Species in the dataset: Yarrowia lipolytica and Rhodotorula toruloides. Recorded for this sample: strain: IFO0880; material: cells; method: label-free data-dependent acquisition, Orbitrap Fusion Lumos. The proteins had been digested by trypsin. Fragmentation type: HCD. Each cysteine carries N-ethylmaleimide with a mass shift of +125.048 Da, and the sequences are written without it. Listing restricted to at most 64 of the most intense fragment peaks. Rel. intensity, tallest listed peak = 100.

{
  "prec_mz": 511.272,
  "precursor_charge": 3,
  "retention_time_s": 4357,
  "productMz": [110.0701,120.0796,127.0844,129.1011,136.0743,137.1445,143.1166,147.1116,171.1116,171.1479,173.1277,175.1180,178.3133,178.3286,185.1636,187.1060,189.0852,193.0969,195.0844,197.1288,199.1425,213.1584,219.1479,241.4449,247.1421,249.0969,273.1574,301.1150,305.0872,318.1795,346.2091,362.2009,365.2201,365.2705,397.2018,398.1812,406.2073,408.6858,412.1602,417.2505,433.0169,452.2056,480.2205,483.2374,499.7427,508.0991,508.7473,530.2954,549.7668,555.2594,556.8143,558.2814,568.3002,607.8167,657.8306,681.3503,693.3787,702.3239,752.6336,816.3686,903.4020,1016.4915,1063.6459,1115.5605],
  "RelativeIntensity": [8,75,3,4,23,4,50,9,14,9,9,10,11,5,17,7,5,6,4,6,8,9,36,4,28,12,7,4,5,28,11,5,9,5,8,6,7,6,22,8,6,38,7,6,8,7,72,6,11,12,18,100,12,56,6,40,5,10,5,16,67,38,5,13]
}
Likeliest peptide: GLFVVLSNFNHER (confidence 0.99)
Modified residues: none
Molecular formula: C70H106N20O19
Monoisotopic mass: 1530.7943 Da
Bonds covered: 9 of 12
Neutral mass: 1530.794 Da
Peak annotations: imm(H) at 110.0701 | imm(F) at 120.0796 | a(2) at 143.1166 | b(2) at 171.1116 | internal VV-CO at 171.1479 | y(1) at 175.1180 | internal VL-CO at 185.1636 | internal VV at 199.1425 | internal VL at 213.1584 | internal FV-CO at 219.1479 | internal FV at 247.1421 | b(3) at 318.1795 | internal FVV at 346.2091 | y(6)(2+) at 408.6858 | b(4) at 417.2505 | y(7)(2+) at 452.2056 | y(8)-H2O(2+) at 499.7427 | y(8)(2+) at 508.7473 | y(9)-NH3(2+) at 549.7668 | y(4) at 555.2594 | y(9)(2+) at 558.2814 | y(10)(2+) at 607.8167 | y(11)(2+) at 681.3503 | y(5) at 702.3239 | y(6) at 816.3686 | y(7) at 903.4020 | y(8) at 1016.4915 | y(9) at 1115.5605